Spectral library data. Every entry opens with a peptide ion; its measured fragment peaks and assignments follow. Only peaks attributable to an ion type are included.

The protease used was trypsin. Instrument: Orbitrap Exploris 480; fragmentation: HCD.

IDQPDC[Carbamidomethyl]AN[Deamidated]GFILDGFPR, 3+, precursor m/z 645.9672
101.071	23	immonium Q
120.081	90	immonium F
175.119	11	y(1)
199.180	10	int(IL-28)
201.124	9	a(2)
226.119	7	int(QP)
227.176	6	int(IL)
229.119	13	b(2)
244.093	5	int(DQ)
255.145	13	y(2)-17
272.172	15	y(2)
357.178	13	b(3)
373.117	7	int(PDC[Carbamidomethyl])
476.261	68	y(4)
591.288	85	y(5)
616.206	7	int(PDC[Carbamidomethyl]AN[Deamidated]G)
704.372	100	y(6)
729.297	6	b(6)
800.322	9	b(7)
817.458	27	y(7)
964.519	8	y(8)
972.373	19	b(9)
1101.427	7	b(10)-18
1119.438	20	b(10)
1136.569	9	y(10)
Chance of being right: 95%

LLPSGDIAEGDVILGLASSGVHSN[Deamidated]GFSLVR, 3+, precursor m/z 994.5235
157.097	13	int(GV)
175.119	24	y(1)
185.092	29	int(PS)
199.180	100	a(2)
227.175	45	b(2)
357.139	93	int(PSGD)
470.225	57	int(PSGDI)
509.259	15	y(9)^2
541.265	28	int(PSGDIA)
674.342	14	y(13)^2
678.393	54	y(6)
793.414	23	y(7)
794.897	24	y(16)^2
851.456	21	y(17)^2
880.456	36	y(8)
907.993	16	y(18)^2
957.515	15	y(19)^2
1017.510	42	y(9)
1043.550	53	y(21)^2
1108.084	30	y(22)^2
1143.591	68	y(23)^2
1167.585	17	b(12)
1173.607	20	y(11)
1191.625	13	y(24)-17^2
1260.634	23	y(12)
1286.151	16	y(26)^2
1329.664	13	y(27)^2
1330.174	26	y(27)^2 M+1
1347.668	21	y(13)
1348.667	21	y(13) M+1
1378.204	44	y(28)^2
1418.700	29	y(14)
1588.816	28	y(16)
1701.892	17	y(17)
Chance of being right: 99%

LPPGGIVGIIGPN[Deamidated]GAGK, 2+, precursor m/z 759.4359
129.102	19	y(1)-18
147.112	9	y(1)
157.097	4	int(VG)
183.149	56	a(2)
204.135	6	y(2)
211.144	43	b(2)
228.135	4	int(GGI)
325.189	6	int(PGGI)
332.195	10	y(4)
422.243	8	b(5)
535.327	6	b(6)
544.276	6	y(6)
601.297	21	y(7)
634.398	6	b(7)
654.367	9	y(15)^2
691.418	5	b(8)
702.896	100	y(16)^2
714.373	21	y(8)
804.509	8	b(9)
884.485	22	y(10)
983.547	21	y(11)
1096.624	5	y(12)
1210.695	7	y(14)
1307.733	93	y(15)
Chance of being right: 95%

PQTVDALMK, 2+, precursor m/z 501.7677
101.071	3	immonium Q
104.053	22	immonium M
129.102	21	y(1)-18
130.086	17	y(1)-17
147.113	40	y(1)
198.123	27	a(2)
201.123	3	int(TV)
226.118	66	b(2)
260.142	4	y(2)-18
278.153	30	y(2)
300.154	4	int(DAL)
309.155	4	b(3)-18
327.166	14	b(3)
387.187	10	int(TVDA)
391.238	7	y(3)
408.226	5	b(4)-18
426.229	3	b(4)
444.235	6	y(8)-18^2
462.274	18	y(4)
492.761	9	precursor-18^2
493.256	20	precursor-17^2
523.250	4	b(5)-18
524.239	2	b(5)-17
541.262	7	b(5)
577.301	16	y(5)
594.289	4	b(6)-18
612.297	9	b(6)
676.367	18	y(6)
697.391	4	a(7)
707.367	7	b(7)-18
725.382	7	b(7)
759.401	3	y(7)-18
777.416	100	y(7)
887.466	9	y(8)-18
888.451	26	y(8)-17
905.474	35	y(8)
Chance of being right: 99%